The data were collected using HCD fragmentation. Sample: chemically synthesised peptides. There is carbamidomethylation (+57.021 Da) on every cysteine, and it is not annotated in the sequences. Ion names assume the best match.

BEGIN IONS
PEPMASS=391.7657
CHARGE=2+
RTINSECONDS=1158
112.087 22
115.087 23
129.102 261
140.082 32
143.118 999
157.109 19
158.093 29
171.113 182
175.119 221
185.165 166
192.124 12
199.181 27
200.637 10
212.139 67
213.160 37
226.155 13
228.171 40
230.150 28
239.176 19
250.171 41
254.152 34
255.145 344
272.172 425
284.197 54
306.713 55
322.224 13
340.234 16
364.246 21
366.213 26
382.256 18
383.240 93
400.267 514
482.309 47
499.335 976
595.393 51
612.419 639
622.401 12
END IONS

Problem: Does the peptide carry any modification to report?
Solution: Nope.

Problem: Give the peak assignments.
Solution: imm. R-NH3 = 112.087 | a2 = 143.118 | y1-H2O = 157.109 | y1-NH3 = 158.093 | b2 = 171.113 | y1 = 175.119 | IV-CO internal = 185.165 | IV internal = 213.160 | KP internal = 226.155 | VK internal = 228.171 | y4++ = 250.171 | y2-NH3 = 255.145 | y2 = 272.172 | b3 = 284.197 | y5++ = 306.713 | y3-H2O = 382.256 | y3-NH3 = 383.240 | y3 = 400.267 | y4-NH3 = 482.309 | y4 = 499.335 | y5-NH3 = 595.393 | y5 = 612.419

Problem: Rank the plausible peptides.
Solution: GIIVKPR
Match probability: 99%
Next best: none close

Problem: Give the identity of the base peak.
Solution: m/z 143.118 is due to a2, that is, the first 2 residues (GI), charge 1+, minus CO.

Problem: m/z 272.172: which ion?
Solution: m/z 272.172 is due to y2, that is, the last 2 residues (PR), charge 1+.

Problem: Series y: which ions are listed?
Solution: y1, y2, y3, y4 and y5.

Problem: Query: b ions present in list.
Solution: b2 and b3.